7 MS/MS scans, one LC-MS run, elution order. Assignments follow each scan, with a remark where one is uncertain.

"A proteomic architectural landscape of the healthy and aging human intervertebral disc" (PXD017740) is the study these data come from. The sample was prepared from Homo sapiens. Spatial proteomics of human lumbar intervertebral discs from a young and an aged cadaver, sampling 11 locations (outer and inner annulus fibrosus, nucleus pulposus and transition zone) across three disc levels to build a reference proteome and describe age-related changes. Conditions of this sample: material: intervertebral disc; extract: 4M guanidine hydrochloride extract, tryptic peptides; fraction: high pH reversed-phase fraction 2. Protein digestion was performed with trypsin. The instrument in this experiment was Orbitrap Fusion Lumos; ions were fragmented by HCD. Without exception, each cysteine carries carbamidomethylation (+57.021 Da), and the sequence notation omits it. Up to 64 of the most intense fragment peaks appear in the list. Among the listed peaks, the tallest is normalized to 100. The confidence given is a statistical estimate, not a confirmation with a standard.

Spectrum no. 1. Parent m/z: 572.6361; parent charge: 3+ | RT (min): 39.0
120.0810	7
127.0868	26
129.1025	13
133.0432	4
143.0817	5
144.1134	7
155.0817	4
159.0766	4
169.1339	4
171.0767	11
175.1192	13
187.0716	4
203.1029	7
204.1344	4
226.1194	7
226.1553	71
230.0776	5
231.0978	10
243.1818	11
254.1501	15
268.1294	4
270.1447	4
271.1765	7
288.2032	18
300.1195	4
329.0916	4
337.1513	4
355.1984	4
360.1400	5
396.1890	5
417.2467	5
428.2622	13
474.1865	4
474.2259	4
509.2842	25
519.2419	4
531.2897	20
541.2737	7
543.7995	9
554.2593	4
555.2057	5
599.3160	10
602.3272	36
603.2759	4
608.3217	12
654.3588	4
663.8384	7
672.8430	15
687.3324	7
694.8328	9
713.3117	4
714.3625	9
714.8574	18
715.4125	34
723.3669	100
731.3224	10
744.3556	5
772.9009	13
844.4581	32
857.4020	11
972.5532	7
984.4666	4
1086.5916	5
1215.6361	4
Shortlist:
- [Carbamyl]-KVTEENKELANELR, probability 75%
- K[Carbamyl]VTEENKELANELR, probability 10%
Same sequence; the site is what is uncertain.
Protein match: Thrombospondin-1 (THBS1, P07996)
Labelled peaks (best match):
120.0810	7	unassigned
127.0868	26	b2-H2O(2+)
129.1025	13	unassigned
133.0432	4	unassigned
143.0817	5	unassigned
144.1134	7	a1
155.0817	4	unassigned
159.0766	4	unassigned
169.1339	4	unassigned
171.0767	11	unassigned
175.1192	13	y1
187.0716	4	unassigned
203.1029	7	internal TE-CO
204.1344	4	unassigned
226.1194	7	unassigned
226.1553	71	unassigned
230.0776	5	unassigned
231.0978	10	internal TE
243.1818	11	a2
254.1501	15	b2-NH3
268.1294	4	unassigned
270.1447	4	unassigned
271.1765	7	b2
288.2032	18	y2
300.1195	4	unassigned
329.0916	4	unassigned
337.1513	4	unassigned
355.1984	4	b3-NH3
360.1400	5	internal TEE
396.1890	5	unassigned
417.2467	5	y3
428.2622	13	unassigned
474.1865	4	internal TEEN
474.2259	4	unassigned
509.2842	25	unassigned
519.2419	4	unassigned
531.2897	20	y4
541.2737	7	unassigned
543.7995	9	y9(2+)
554.2593	4	unassigned
555.2057	5	unassigned
599.3160	10	y10-H2O(2+)
602.3272	36	y5
603.2759	4	unassigned
608.3217	12	y10(2+)
654.3588	4	unassigned
663.8384	7	y11-H2O(2+)
672.8430	15	y11(2+)
687.3324	7	unassigned
694.8328	9	unassigned
713.3117	4	unassigned
714.3625	9	y12-H2O(2+)
714.8574	18	b12(2+)
715.4125	34	y6
723.3669	100	y12(2+)
731.3224	10	unassigned
744.3556	5	b6
772.9009	13	y13(2+)
844.4581	32	y7
857.4020	11	unassigned
972.5532	7	y8
984.4666	4	b8-NH3
1086.5916	5	y9
1215.6361	4	y10

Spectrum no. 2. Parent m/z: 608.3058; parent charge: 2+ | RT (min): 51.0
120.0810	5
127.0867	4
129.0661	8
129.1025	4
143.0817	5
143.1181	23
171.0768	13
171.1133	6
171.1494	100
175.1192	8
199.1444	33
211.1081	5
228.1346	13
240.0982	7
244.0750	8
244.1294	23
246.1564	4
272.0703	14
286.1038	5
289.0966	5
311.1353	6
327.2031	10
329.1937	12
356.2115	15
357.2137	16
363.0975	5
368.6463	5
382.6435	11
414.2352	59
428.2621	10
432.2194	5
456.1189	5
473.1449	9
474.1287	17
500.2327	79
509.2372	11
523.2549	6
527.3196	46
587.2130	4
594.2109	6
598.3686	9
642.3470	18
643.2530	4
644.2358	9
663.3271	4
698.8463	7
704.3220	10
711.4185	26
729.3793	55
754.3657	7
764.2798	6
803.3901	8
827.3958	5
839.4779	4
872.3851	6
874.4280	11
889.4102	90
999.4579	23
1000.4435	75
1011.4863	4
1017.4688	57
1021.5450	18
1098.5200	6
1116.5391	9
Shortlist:
- VVQCSDLGLD[Dehydrated]K, probability 90%
Calculated monoisotopic mass: 1214.5965 Da
Protein match: Decorin (DCN, P07585)
Stretches of unproven order: D10-K11
Labelled peaks:
120.0810	5	unassigned
127.0867	4	unassigned
129.0661	8	unassigned
129.1025	4	y1-H2O
143.0817	5	unassigned
143.1181	23	internal LG-CO
171.0768	13	unassigned
171.1133	6	internal LG
171.1494	100	a2
175.1192	8	unassigned
199.1444	33	b2
211.1081	5	internal LD[Dehydrated]
228.1346	13	internal VQ
240.0982	7	unassigned
244.0750	8	unassigned
244.1294	23	y2
246.1564	4	unassigned
272.0703	14	unassigned
286.1038	5	unassigned
289.0966	5	internal QC
311.1353	6	unassigned
327.2031	10	b3
329.1937	12	unassigned
356.2115	15	unassigned
357.2137	16	y3
363.0975	5	internal CSD
368.6463	5	unassigned
382.6435	11	unassigned
414.2352	59	y4
428.2621	10	unassigned
432.2194	5	unassigned
456.1189	5	unassigned
473.1449	9	unassigned
474.1287	17	unassigned
500.2327	79	y9-H2O(2+)
509.2372	11	y9(2+)
523.2549	6	unassigned
527.3196	46	y5
587.2130	4	unassigned
594.2109	6	unassigned
598.3686	9	unassigned
642.3470	18	y6
643.2530	4	unassigned
644.2358	9	unassigned
663.3271	4	unassigned
698.8463	7	unassigned
704.3220	10	unassigned
711.4185	26	unassigned
729.3793	55	y7
754.3657	7	unassigned
764.2798	6	unassigned
803.3901	8	unassigned
827.3958	5	unassigned
839.4779	4	unassigned
872.3851	6	y8-NH3
874.4280	11	unassigned
889.4102	90	y8
999.4579	23	y9-H2O
1000.4435	75	y9-NH3
1011.4863	4	unassigned
1017.4688	57	y9
1021.5450	18	unassigned
1098.5200	6	y10-H2O
1116.5391	9	y10

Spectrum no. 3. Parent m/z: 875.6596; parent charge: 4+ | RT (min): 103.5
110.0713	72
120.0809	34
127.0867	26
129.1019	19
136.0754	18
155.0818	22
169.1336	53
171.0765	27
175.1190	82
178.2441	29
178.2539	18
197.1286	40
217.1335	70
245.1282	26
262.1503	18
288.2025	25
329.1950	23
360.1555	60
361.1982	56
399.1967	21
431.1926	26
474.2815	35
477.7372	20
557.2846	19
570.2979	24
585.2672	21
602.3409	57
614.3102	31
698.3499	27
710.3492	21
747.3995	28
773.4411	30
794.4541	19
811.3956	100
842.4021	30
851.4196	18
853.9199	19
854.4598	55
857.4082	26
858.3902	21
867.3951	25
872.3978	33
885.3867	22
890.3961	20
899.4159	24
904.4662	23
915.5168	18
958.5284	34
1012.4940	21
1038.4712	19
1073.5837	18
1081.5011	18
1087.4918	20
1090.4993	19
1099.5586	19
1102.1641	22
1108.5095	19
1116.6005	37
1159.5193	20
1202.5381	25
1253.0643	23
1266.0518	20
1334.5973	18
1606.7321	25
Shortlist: unassigned

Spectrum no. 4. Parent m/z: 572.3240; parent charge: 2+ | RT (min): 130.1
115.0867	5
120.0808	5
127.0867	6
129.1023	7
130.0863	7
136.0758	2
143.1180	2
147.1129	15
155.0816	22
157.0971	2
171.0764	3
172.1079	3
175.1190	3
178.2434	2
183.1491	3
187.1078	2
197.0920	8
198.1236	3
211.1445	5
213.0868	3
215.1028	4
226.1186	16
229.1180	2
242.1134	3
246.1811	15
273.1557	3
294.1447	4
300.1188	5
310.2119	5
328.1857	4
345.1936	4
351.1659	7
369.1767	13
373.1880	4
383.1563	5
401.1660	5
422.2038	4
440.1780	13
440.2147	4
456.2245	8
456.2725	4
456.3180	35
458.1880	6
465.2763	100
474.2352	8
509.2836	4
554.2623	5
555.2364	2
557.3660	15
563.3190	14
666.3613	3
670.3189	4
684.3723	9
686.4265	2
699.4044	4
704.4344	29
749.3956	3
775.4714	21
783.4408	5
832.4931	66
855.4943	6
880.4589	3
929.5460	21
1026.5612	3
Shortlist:
- VS[Formyl]PGAFTPLVK, probability 55%
- [Formyl]-VSPGAFTPLVK, probability 35%
Same sequence; the site is what is uncertain.
Protein match: Decorin (DCN, P07585)
Labelled peaks (best match):
115.0867	5	unassigned
120.0808	5	imm. F
127.0867	6	internal PG-CO
129.1023	7	y1-H2O
130.0863	7	y1-NH3
136.0758	2	unassigned
143.1180	2	unassigned
147.1129	15	y1
155.0816	22	internal PG
157.0971	2	unassigned
171.0764	3	unassigned
172.1079	3	unassigned
175.1190	3	unassigned
178.2434	2	unassigned
183.1491	3	internal PL-CO
187.1078	2	a2
197.0920	8	b2-H2O
198.1236	3	unassigned
211.1445	5	internal PL
213.0868	3	internal S[Formyl]P
215.1028	4	b2
226.1186	16	internal PGA
229.1180	2	unassigned
242.1134	3	unassigned
246.1811	15	y2
273.1557	3	unassigned
294.1447	4	b3-H2O
300.1188	5	unassigned
310.2119	5	internal PLV
328.1857	4	unassigned
345.1936	4	unassigned
351.1659	7	b4-H2O
369.1767	13	b4
373.1880	4	internal PGAF
383.1563	5	unassigned
401.1660	5	unassigned
422.2038	4	b5-H2O
440.1780	13	unassigned
440.2147	4	b5
456.2245	8	unassigned
456.2725	4	y9-H2O(2+)
456.3180	35	y4
458.1880	6	unassigned
465.2763	100	y9(2+)
474.2352	8	internal PGAFT
509.2836	4	unassigned
554.2623	5	unassigned
555.2364	2	unassigned
557.3660	15	y5
563.3190	14	prec-H2O(2+)
666.3613	3	unassigned
670.3189	4	b7-H2O
684.3723	9	unassigned
686.4265	2	y6-H2O
699.4044	4	unassigned
704.4344	29	y6
749.3956	3	unassigned
775.4714	21	y7
783.4408	5	unassigned
832.4931	66	y8
855.4943	6	unassigned
880.4589	3	b9-H2O
929.5460	21	y9
1026.5612	3	y10-H2O

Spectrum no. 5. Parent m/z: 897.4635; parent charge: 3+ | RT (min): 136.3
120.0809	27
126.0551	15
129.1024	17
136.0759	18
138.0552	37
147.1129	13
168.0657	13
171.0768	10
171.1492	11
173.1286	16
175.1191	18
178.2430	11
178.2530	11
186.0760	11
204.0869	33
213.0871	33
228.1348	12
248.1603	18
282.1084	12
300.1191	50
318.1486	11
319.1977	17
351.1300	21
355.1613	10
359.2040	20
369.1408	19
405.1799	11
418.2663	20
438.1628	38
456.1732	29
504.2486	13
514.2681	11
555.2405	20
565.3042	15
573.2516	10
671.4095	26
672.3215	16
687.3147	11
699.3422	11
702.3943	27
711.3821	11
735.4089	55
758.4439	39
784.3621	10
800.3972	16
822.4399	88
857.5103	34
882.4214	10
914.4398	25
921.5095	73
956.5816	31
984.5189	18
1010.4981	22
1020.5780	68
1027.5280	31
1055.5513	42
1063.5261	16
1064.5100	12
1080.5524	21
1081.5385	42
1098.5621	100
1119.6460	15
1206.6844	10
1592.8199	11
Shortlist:
- TGPMK[Carbamyl]EINLAPDSSSVVVSGLM[Oxidation]VATK, probability 45%
- [Carbamyl]-TGPMKEINLAPDSSSVVVSGLM[Oxidation]VATK, probability 30%
Same sequence; the site is what is uncertain.
Labelled peaks (best match):
120.0809	27	unassigned
126.0551	15	unassigned
129.1024	17	y1-H2O
136.0759	18	unassigned
138.0552	37	unassigned
147.1129	13	y1
168.0657	13	unassigned
171.0768	10	unassigned
171.1492	11	unassigned
173.1286	16	unassigned
175.1191	18	unassigned
178.2430	11	unassigned
178.2530	11	unassigned
186.0760	11	unassigned
204.0869	33	unassigned
213.0871	33	internal PD
228.1348	12	a3
248.1603	18	y2
282.1084	12	internal PDS-H2O
300.1191	50	internal PDS
318.1486	11	internal GLM[Oxidation]
319.1977	17	y3
351.1300	21	unassigned
355.1613	10	unassigned
359.2040	20	y7-H2O(2+)
369.1408	19	unassigned
405.1799	11	internal SGLM[Oxidation]
418.2663	20	y4
438.1628	38	unassigned
456.1732	29	unassigned
504.2486	13	unassigned
514.2681	11	b9(2+)
555.2405	20	unassigned
565.3042	15	y5
573.2516	10	internal PDSSSV
671.4095	26	y7-CH4SO
672.3215	16	unassigned
687.3147	11	b6
699.3422	11	b13(2+)
702.3943	27	unassigned
711.3821	11	unassigned
735.4089	55	y7
758.4439	39	y8-CH4SO
784.3621	10	unassigned
800.3972	16	b7
822.4399	88	y8
857.5103	34	y9-CH4SO
882.4214	10	unassigned
914.4398	25	b8
921.5095	73	y9
956.5816	31	y10-CH4SO
984.5189	18	unassigned
1010.4981	22	b9-NH3
1020.5780	68	y10
1027.5280	31	b9
1055.5513	42	unassigned
1063.5261	16	unassigned
1064.5100	12	unassigned
1080.5524	21	b10-H2O
1081.5385	42	b10-NH3
1098.5621	100	b10
1119.6460	15	y11
1206.6844	10	y12
1592.8199	11	y16

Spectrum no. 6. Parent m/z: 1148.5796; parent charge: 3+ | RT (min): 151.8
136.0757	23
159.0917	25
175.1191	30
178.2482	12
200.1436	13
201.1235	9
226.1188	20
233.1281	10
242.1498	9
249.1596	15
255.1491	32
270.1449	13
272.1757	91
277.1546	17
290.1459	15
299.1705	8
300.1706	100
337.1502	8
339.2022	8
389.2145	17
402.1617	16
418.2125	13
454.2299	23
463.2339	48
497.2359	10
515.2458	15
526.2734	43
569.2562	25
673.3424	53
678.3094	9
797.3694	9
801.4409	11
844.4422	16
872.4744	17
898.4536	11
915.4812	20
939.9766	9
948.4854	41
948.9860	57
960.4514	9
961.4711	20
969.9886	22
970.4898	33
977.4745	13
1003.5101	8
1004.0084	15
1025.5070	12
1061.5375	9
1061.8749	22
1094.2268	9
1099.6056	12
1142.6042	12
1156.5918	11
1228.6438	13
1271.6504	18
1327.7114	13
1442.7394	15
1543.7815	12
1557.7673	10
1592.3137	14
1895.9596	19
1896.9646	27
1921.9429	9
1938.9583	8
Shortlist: no confident match

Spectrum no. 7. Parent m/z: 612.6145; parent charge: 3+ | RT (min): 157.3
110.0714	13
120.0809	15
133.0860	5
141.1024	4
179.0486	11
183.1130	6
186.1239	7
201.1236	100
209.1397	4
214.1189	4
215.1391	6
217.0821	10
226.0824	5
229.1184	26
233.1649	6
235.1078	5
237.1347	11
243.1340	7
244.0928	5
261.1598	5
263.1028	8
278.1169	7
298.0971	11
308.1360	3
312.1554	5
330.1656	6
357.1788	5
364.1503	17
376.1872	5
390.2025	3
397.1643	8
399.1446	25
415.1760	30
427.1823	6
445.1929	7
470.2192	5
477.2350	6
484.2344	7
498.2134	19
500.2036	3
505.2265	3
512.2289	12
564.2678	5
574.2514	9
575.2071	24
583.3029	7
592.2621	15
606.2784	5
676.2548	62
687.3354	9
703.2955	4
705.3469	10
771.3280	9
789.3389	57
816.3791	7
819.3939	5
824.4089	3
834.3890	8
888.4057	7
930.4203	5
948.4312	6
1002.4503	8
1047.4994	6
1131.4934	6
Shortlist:
- DLTDFLENVLTCHVC, probability 99%
Calculated monoisotopic mass: 1834.8230 Da
Protein match: Collagen alpha-3(VI) chain (COL6A3, P12111)
Stretches of unproven order: D1-L2
Labelled peaks:
110.0714	13	imm. H
120.0809	15	imm. F
133.0860	5	unassigned
141.1024	4	unassigned
179.0486	11	y1
183.1130	6	unassigned
186.1239	7	internal NV-CO
201.1236	100	a2
209.1397	4	internal HV-CO
214.1189	4	internal NV
215.1391	6	internal LT
217.0821	10	internal TD
226.0824	5	internal EN-H2O
229.1184	26	b2
233.1649	6	internal FL-CO
235.1078	5	internal DF-CO
237.1347	11	internal HV
243.1340	7	internal LE
244.0928	5	internal EN
261.1598	5	internal FL
263.1028	8	internal DF
278.1169	7	y2
298.0971	11	internal CH
308.1360	3	unassigned
312.1554	5	b3-H2O
330.1656	6	b3
357.1788	5	internal LEN
364.1503	17	internal TDF
376.1872	5	internal DFL
390.2025	3	internal FLE
397.1643	8	y3-H2O
399.1446	25	internal TCH
415.1760	30	y3
427.1823	6	b4-H2O
445.1929	7	b4
470.2192	5	unassigned
477.2350	6	internal LTDF
484.2344	7	unassigned
498.2134	19	internal TCHV
500.2036	3	unassigned
505.2265	3	internal DFLE
512.2289	12	internal LTCH
564.2678	5	a5
574.2514	9	b5-H2O
575.2071	24	y4
583.3029	7	unassigned
592.2621	15	b5
606.2784	5	unassigned
676.2548	62	y5
687.3354	9	b6-H2O
703.2955	4	unassigned
705.3469	10	b6
771.3280	9	y6-H2O
789.3389	57	y6
816.3791	7	b7-H2O
819.3939	5	unassigned
824.4089	3	unassigned
834.3890	8	b7
888.4057	7	y7
930.4203	5	b8-H2O
948.4312	6	b8
1002.4503	8	y8
1047.4994	6	b9
1131.4934	6	y9